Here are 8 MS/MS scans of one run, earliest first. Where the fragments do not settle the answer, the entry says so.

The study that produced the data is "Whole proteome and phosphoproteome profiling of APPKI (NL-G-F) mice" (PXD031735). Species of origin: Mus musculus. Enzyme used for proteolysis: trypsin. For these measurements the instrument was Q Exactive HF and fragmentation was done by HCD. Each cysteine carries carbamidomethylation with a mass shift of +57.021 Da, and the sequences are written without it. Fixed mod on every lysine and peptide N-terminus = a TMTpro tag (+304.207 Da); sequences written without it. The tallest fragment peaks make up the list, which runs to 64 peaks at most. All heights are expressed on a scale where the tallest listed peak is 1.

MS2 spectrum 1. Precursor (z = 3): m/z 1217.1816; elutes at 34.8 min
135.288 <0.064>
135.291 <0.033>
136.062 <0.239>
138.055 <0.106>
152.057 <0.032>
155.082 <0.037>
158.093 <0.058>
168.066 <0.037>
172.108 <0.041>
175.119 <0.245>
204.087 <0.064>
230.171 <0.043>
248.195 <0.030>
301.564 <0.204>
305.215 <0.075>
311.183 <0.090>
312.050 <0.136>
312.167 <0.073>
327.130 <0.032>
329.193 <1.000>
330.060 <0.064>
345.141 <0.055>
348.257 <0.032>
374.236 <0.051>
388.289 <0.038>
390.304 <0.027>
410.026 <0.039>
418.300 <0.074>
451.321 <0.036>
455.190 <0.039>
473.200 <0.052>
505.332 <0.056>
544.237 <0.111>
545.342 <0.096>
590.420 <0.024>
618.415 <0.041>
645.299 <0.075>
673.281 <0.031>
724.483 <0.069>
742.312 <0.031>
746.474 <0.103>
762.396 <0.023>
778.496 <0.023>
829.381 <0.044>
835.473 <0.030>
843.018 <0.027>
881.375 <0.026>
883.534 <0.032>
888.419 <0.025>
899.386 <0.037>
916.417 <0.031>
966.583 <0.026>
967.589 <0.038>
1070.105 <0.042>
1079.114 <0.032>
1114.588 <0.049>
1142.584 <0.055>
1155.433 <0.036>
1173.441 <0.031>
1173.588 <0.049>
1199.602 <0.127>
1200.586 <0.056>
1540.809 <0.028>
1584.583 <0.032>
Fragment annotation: {"329.193": "y3", "175.119": "y1", "746.474": "b4", "311.183": "y3-H2O", "645.299": "y7", "305.215": "tag ion", "418.300": "b1", "312.167": "y3-NH3", "158.093": "y1-NH3", "505.332": "b2", "618.415": "b3", "155.082": "int(PG)", "883.534": "b5", "327.130": "int(GDPG)", "742.312": "y8-H2O", "1540.809": "b11", "390.304": "a1", "590.420": "a3", "762.396": "b11-NH3 2+"}
Interpretation: LSLQHTQQNADGQEDGES[Phospho]ERNS[Phospho]DGSGDPGR at M+1 [0.50] / LSLQHT[Phospho]QQNADGQEDGESERNS[Phospho]DGSGDPGR at M+1 [0.15] / LSLQHT[Phospho]QQNADGQEDGES[Phospho]ERNSDGSGDPGR at M+1 [0.10] / LSLQHTQQNADGQEDGESERNS[Phospho]DGS[Phospho]GDPGR at M+1 [0.05]

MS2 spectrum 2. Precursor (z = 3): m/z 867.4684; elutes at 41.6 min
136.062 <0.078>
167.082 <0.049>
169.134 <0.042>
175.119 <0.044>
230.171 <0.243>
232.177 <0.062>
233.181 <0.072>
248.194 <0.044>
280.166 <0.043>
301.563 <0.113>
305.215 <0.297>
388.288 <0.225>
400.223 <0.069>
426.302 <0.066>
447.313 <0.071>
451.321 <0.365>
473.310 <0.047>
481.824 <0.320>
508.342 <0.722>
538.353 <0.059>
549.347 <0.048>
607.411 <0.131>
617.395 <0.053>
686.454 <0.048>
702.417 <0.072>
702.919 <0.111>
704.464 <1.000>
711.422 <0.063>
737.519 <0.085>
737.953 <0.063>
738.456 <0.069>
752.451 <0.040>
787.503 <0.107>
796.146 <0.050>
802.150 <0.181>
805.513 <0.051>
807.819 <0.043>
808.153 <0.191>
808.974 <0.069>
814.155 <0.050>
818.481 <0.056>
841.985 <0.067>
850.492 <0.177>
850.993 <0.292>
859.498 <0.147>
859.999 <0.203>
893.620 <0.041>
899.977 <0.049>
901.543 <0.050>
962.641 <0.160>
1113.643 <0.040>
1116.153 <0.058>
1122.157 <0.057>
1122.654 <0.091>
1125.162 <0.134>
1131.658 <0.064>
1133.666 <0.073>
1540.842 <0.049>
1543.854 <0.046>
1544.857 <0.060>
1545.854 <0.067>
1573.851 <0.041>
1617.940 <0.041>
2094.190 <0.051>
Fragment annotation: {"704.464": "y4", "508.342": "y2", "451.321": "y1", "481.824": "b3-H3PO4 2+", "305.215": "tag ion", "962.641": "b3-H3PO4", "607.411": "y3", "702.919": "b7-H3PO4 2+ isotope", "787.503": "y5-H3PO4", "737.519": "b1", "702.417": "b7-H3PO4 2+", "447.313": "b2 2+", "808.974": "b9-H3PO4 2+", "901.543": "y6-H3PO4", "686.454": "y4-H2O", "893.620": "b2"}
Interpretation: KRS[Phospho]PTENVNT[Phospho]PVGK at M+1 [0.98]
Monoisotopic mass: 2598.3754 Da

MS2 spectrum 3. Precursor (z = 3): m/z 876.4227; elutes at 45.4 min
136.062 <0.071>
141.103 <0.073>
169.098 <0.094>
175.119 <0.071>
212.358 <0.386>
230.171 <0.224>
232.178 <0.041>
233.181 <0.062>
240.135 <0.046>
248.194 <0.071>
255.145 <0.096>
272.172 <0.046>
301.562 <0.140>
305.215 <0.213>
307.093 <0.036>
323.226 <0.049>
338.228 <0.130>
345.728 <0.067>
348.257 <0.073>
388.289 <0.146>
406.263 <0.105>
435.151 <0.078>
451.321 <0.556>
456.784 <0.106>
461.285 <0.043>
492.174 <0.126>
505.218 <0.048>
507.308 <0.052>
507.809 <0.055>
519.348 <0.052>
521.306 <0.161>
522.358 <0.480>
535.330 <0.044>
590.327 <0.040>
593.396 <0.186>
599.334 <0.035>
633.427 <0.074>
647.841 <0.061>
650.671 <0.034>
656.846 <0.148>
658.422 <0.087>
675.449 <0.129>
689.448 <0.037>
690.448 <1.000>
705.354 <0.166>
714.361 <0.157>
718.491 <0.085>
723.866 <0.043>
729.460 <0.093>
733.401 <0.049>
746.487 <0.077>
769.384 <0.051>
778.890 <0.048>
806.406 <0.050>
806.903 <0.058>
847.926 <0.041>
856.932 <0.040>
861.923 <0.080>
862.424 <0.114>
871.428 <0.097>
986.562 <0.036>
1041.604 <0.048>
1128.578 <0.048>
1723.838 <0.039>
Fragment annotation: {"690.448": "y4", "451.321": "y1", "522.358": "y2", "305.215": "tag ion", "593.396": "y3", "521.306": "b7-H3PO4 2+", "338.228": "b3 2+", "675.449": "b3", "456.784": "b6-H3PO4 2+", "406.263": "b1", "169.098": "int(AP)", "729.460": "b4-NH3", "658.422": "b3-NH3", "718.491": "a4", "746.487": "b4", "141.103": "int(AP-CO)", "345.728": "y4 2+", "519.348": "b2", "1041.604": "b7-H3PO4", "240.135": "int(PAA)", "986.562": "y7-NH3"}
Interpretation: TLRAPS[Phospho]ESS[Phospho]DDQGQPAAK at M+1 [0.55] / TLRAPS[Phospho]ES[Phospho]SDDQGQPAAK at M+1 [0.35]

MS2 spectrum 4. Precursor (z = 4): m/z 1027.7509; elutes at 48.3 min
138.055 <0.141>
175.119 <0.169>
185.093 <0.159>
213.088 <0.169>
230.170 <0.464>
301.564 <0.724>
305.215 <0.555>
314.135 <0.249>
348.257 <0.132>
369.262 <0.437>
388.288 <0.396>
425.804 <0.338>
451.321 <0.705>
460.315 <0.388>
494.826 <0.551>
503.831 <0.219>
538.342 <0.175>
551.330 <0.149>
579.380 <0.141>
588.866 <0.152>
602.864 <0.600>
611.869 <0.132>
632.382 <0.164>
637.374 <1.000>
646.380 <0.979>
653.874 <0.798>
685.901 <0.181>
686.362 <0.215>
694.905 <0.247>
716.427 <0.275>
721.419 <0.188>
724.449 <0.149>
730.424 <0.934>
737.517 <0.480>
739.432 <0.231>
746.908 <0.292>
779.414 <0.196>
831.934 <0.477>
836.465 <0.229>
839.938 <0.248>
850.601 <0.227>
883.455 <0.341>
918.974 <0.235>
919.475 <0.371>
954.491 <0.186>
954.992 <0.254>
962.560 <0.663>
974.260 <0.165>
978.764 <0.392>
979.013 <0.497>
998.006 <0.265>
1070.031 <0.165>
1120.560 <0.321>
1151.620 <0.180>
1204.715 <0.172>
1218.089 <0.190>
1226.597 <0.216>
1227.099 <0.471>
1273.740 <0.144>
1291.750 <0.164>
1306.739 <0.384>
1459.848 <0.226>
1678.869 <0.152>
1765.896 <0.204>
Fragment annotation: {"653.874": "y9 2+", "451.321": "y1", "962.560": "y6", "305.215": "tag ion", "737.517": "b1", "1227.099": "y22 2+ isotope", "369.262": "b1 2+", "460.315": "b3-H3PO4 2+", "1306.739": "y9", "919.475": "y15 2+ isotope", "883.455": "y14 2+", "425.804": "b2 2+", "1120.560": "y20 2+", "746.908": "y11 2+", "998.006": "y17 2+", "954.992": "y16 2+ isotope", "314.135": "int(PDT)", "839.938": "y13 2+", "918.974": "y15 2+", "850.601": "b2", "503.831": "b4-H3PO4 2+", "1226.597": "y22 2+", "1765.896": "y14", "779.414": "b9-H3PO4 2+", "1218.089": "y22-NH3 2+", "954.491": "y16 2+", "1070.031": "y19 2+", "1678.869": "y13", "579.380": "y2", "611.869": "b6-H3PO4 2+"}
Interpretation: KLS[Phospho]SSES[Phospho]PAPDTGSSAASGEADTSRPGTQQK at M+1 [0.75] / KLSS[Phospho]SES[Phospho]PAPDTGSSAASGEADTSRPGTQQK at M+1 [0.20]

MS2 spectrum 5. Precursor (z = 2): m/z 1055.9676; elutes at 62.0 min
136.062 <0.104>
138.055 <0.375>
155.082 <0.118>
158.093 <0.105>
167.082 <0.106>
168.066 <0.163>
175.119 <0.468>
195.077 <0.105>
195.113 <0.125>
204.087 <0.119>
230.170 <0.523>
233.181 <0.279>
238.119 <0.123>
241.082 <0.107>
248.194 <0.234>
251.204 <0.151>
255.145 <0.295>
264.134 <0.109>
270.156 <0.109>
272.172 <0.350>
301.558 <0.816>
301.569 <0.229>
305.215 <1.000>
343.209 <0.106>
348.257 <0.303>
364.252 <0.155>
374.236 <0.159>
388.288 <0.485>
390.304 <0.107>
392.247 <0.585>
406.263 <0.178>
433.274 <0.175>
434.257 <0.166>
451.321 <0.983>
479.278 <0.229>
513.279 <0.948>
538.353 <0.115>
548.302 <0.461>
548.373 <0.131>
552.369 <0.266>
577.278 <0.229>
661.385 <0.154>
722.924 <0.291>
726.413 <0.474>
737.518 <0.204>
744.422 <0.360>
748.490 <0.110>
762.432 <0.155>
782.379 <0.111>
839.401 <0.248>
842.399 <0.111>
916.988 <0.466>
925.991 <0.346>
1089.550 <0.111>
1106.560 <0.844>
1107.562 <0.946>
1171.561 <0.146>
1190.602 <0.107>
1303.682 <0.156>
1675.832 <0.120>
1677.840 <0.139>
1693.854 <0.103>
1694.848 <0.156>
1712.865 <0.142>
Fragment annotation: {"305.215": "tag ion", "513.279": "y5-CH4SO", "1107.562": "y12-CH4SO isotope", "1106.560": "y12-CH4SO", "392.247": "b1", "175.119": "y1", "548.302": "b3-H3PO4", "272.172": "y2", "255.145": "y2-NH3", "839.401": "y9-CH4SO", "577.278": "y5", "479.278": "b2", "364.252": "a1", "661.385": "b4-H3PO4", "842.399": "b5-H3PO4", "782.379": "y8-CH4SO", "343.209": "y3", "158.093": "y1-NH3"}
Interpretation: SSS[Phospho]LT[Phospho]PGLGGPDSM[Oxidation]APR at M+1 [0.80] / SSS[Phospho]LTPGLGGPDS[Phospho]M[Oxidation]APR at M+1 [0.15]

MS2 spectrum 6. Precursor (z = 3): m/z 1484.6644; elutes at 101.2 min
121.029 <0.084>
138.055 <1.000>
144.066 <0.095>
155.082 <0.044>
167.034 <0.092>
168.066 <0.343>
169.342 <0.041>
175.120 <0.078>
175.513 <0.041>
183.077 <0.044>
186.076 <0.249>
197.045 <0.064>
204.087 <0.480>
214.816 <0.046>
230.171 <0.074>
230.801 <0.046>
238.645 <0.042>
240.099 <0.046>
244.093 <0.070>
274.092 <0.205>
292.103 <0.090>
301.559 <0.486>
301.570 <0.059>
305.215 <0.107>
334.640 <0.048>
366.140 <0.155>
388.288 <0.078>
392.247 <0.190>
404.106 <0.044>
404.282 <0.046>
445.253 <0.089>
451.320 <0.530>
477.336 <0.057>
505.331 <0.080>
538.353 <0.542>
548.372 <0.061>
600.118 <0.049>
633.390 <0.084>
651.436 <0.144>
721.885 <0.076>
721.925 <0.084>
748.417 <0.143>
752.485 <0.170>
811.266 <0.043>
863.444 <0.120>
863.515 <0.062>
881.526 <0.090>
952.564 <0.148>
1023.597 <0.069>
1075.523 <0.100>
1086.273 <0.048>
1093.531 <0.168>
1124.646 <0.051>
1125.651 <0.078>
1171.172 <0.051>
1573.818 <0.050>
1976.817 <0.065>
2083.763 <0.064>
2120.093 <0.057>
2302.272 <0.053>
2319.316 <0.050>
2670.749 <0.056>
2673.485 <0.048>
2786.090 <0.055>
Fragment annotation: {"538.353": "y2", "451.320": "y1", "392.247": "b1", "752.485": "y4", "1093.531": "b7", "952.564": "y6", "651.436": "y3", "748.417": "b4", "863.444": "b5", "305.215": "tag ion", "1075.523": "b7-H2O", "881.526": "y5", "633.390": "b3", "505.331": "b2", "1125.651": "y8 isotope", "1023.597": "y7", "863.515": "y5-H2O", "477.336": "a2", "1124.646": "y8"}
Interpretation: SLQDDTEPENGS[Phospho]DIS[Phospho]SAENEQTEADQATAAETLSK at M+2 [0.20] / SLQDDTEPENGS[Phospho]DISS[Phospho]AENEQTEADQATAAETLSK at M+2 [0.15] / SLQDDTEPENGSDIS[Phospho]S[Phospho]AENEQTEADQATAAETLSK at M+2 [0.15] / SLQDDTEPENGS[Phospho]DISSAENEQT[Phospho]EADQATAAETLSK at M+2 [0.10]

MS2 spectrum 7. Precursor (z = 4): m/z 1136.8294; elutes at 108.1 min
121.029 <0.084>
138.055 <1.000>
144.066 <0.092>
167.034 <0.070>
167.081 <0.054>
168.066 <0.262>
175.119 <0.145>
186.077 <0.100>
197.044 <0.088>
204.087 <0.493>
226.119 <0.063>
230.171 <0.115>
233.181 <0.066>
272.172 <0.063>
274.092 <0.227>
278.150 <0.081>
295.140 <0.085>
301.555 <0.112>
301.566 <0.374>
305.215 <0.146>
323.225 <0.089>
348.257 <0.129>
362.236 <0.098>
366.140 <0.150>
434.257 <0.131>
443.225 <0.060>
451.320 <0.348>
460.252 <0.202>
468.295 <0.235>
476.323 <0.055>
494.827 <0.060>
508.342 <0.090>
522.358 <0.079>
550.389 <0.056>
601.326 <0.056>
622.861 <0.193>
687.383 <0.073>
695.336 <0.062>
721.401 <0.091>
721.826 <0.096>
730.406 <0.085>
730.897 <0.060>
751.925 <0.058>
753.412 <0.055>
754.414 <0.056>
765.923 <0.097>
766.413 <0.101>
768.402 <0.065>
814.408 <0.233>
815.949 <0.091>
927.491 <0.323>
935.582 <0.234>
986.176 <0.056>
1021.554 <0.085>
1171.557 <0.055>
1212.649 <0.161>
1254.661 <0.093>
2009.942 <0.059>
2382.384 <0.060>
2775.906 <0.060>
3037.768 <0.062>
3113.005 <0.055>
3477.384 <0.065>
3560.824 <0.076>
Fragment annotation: {"927.491": "y8", "468.295": "b3-H3PO4 2+", "935.582": "b3-H3PO4", "814.408": "y7", "460.252": "y4", "622.861": "b6-H3PO4 2+", "1212.649": "y19 2+", "305.215": "tag ion", "175.119": "y1", "434.257": "b1", "765.923": "b9-H3PO4 2+", "1021.554": "y15 2+", "730.406": "b8-H3PO4 2+", "443.225": "y4-NH3", "1171.557": "y10"}
Interpretation: EKS[Phospho]PPDQSAVPNT[Phospho]PPSTPVKLEEDLPQEPTSR at M+1 [0.85]
Monoisotopic mass: 4542.2754 Da

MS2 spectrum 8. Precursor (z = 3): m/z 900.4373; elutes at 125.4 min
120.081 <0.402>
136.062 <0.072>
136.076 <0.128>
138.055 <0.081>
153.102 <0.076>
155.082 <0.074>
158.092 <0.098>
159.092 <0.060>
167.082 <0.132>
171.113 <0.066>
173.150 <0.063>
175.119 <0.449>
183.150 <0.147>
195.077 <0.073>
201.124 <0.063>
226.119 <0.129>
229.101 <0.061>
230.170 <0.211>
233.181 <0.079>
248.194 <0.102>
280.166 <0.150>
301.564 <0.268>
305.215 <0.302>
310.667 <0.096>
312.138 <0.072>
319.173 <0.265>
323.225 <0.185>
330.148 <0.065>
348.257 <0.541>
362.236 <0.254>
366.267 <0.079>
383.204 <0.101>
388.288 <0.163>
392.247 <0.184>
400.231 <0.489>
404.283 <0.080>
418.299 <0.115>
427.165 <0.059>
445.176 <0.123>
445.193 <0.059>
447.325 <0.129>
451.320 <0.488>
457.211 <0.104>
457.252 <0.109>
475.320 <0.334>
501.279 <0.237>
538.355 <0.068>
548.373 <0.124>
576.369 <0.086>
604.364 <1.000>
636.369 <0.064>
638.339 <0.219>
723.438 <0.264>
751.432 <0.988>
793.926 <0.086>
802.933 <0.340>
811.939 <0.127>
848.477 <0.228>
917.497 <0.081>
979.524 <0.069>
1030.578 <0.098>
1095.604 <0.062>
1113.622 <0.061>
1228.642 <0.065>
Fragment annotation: {"604.364": "b3", "751.432": "b4", "400.231": "y3", "175.119": "y1", "120.081": "imm F", "475.320": "b2", "305.215": "tag ion", "723.438": "a4", "362.236": "b1", "501.279": "y4", "848.477": "b5", "638.339": "y5", "447.325": "a2", "226.119": "int(PQ)", "445.176": "int(PMTD)", "383.204": "y3-NH3", "1030.578": "y9-H3PO4", "158.092": "y1-NH3", "310.667": "y5-H2O 2+", "576.369": "a3", "917.497": "y8-H3PO4", "312.138": "int(PMT-H2O)", "979.524": "b6", "330.148": "int(PMT)", "229.101": "int(PM)", "445.193": "int(TDLD)"}
Interpretation: GLEFPMTDLDM[Oxidation]LS[Phospho]PIHTPQR at M+1 [0.80] / GLEFPMTDLDM[Oxidation]LSPIHT[Phospho]PQR at M+1 [0.10] / GLEFPM[Oxidation]TDLDMLS[Phospho]PIHTPQR at M+1 [0.05]